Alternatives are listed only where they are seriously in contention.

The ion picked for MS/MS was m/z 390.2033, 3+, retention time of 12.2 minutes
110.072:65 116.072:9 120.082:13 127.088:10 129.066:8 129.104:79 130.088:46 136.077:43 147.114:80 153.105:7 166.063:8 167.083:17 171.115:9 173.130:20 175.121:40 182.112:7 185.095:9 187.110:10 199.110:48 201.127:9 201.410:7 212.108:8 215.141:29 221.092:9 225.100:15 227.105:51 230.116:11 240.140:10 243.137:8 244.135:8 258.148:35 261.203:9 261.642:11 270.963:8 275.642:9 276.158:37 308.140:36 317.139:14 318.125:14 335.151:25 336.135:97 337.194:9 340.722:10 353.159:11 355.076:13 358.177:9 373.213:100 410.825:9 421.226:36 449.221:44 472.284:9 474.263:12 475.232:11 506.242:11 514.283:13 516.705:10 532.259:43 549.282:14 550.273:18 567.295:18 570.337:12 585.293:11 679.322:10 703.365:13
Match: QSHITQTPEK
Certainty: firm
Modified residues: none
Chemical formula: C49H81N15O18
Calculated mass: 1167.5884 Da
Mass error: -0.3 ppm
Explained intensity: 62%
Cleavages seen: 7 of 9
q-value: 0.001
Neutral mass: 1167.588 Da
Order taken from the database: Q1-H3
Peak labels: 147.114 = y1+, 276.158 = y2+, 373.213 = y3+, 187.110 = y3++, 474.263 = y4+, 703.365 = y6+, 353.159 = b3+, 567.295 = b5+, 129.104 = y1-H2O+, 130.088 = y1-NH3+, 258.148 = y2-H2O+, 585.293 = y5-NH3+, 335.151 = b3-H2O+, 336.135 = b3-NH3+, 449.221 = b4-NH3+, 549.282 = b5-H2O+, 550.273 = b5-NH3+, 275.642 = b5-NH3++, 171.115 = TP-CO internal, 199.110 = TP internal, 215.141 = IT internal, 225.100 = SH internal, 227.105 = PE internal, 230.116 = TQ internal, 110.072 = Imm-H

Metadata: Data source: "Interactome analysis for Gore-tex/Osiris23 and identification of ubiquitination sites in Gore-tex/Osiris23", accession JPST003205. Sample from Drosophila melanogaster. Recorded for this sample: strain: Schneider 2 (S2) cells; material: cultured cells; medium: Sf-900II serum-free medium. Proteolysis was carried out with trypsin.